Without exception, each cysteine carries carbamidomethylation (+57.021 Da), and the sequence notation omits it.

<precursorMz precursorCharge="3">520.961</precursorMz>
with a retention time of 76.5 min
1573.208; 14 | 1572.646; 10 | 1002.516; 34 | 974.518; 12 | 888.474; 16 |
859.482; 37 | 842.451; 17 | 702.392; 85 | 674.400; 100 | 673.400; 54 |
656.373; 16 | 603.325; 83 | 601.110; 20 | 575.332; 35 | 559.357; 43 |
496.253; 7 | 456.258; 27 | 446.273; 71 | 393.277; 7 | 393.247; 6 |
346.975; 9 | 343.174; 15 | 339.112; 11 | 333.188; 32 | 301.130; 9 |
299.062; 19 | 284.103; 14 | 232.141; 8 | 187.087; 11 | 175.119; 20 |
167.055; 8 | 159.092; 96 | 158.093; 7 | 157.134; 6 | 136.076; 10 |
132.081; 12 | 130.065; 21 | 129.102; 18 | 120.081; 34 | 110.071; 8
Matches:
1. RGELFVWNLLTGR (0.99)
Calculated monoisotopic mass: 1559.8572 Da | Share of listed intensity explained: 80% | Cleavages seen: 10 of 12 | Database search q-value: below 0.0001 | Observed mass: 1559.861 Da
What each peak is:
1573.208; 14 (unassigned) | 1572.646; 10 (unassigned) | 1002.516; 34 (b8) | 974.518; 12 (a8) | 888.474; 16 (b7) |
859.482; 37 (y7) | 842.451; 17 (y7-NH3) | 702.392; 85 (b6) | 674.400; 100 (a6) | 673.400; 54 (y6) |
656.373; 16 (y6-NH3) | 603.325; 83 (b5) | 601.110; 20 (unassigned) | 575.332; 35 (a5) | 559.357; 43 (y5) |
496.253; 7 (unassigned) | 456.258; 27 (b4) | 446.273; 71 (y4) | 393.277; 7 (unassigned) | 393.247; 6 (unassigned) |
346.975; 9 (unassigned) | 343.174; 15 (b3) | 339.112; 11 (unassigned) | 333.188; 32 (y3) | 301.130; 9 (internal WN) |
299.062; 19 (unassigned) | 284.103; 14 (unassigned) | 232.141; 8 (y2) | 187.087; 11 (unassigned) | 175.119; 20 (y1) |
167.055; 8 (unassigned) | 159.092; 96 (imm(W)) | 158.093; 7 (y1-NH3) | 157.134; 6 (unassigned) | 136.076; 10 (unassigned) |
132.081; 12 (unassigned) | 130.065; 21 (unassigned) | 129.102; 18 (unassigned) | 120.081; 34 (imm(F)) | 110.071; 8 (unassigned)

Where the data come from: Organism: Schistosoma mansoni. Sample details: material: esophageal fragment; time: adult, 45 days after mouse infection. Peptides were produced with trypsin as the protease.